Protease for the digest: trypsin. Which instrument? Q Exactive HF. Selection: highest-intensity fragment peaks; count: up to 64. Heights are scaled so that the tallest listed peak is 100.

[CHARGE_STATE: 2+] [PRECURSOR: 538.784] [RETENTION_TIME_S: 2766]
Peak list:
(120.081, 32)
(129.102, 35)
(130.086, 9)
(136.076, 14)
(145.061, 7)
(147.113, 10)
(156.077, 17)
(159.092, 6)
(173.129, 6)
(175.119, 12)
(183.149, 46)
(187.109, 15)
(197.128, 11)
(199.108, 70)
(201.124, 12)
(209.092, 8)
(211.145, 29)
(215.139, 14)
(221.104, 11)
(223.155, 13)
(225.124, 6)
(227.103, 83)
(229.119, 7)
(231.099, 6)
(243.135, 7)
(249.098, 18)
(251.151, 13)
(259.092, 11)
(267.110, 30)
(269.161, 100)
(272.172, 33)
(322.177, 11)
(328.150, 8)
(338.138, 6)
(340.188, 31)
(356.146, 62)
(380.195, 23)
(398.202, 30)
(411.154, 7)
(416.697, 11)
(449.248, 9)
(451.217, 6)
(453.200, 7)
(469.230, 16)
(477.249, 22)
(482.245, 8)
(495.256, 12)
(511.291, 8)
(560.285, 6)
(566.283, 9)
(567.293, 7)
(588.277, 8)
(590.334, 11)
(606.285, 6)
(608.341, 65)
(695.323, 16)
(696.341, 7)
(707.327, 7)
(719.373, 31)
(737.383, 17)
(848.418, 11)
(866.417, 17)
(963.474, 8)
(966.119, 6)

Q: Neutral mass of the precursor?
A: A neutral mass of 1075.553 Da follows from (m/z − 1.00728) × 2.

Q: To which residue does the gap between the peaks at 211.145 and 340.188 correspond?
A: It works out to 129.043, which fits glutamate (E) (residue mass 129.043).

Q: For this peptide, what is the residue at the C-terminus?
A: Leucine or isoleucine (L/I).

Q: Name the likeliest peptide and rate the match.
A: LPEEPIEHI (confident, 99%)

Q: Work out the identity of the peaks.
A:
a2: 183.149
b2: 211.145
y2-H2O: 251.151
y2: 269.161
b3-H2O: 322.177
internal-PEE-H2O: 338.138
b3: 340.188
internal-PEE: 356.146
y3-H2O: 380.195
y3: 398.202
b4-H2O: 451.217
internal-PEEP: 453.200
b4: 469.230
internal-PIEH: 477.249
y8^2: 482.245
y4: 511.291
b5: 566.283
y5-H2O: 590.334
y5: 608.341
internal-PEEPIE: 695.323
y6-H2O: 719.373
y6: 737.383
y7-H2O: 848.418
y7: 866.417
y8: 963.474

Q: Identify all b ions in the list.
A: b2, b3, b4 and b5.

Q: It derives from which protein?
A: Integral membrane protein (Aud_010411, A0A8H3S529, Aspergillus udagawae), residues 453 to 461 (shared; other genes: 5).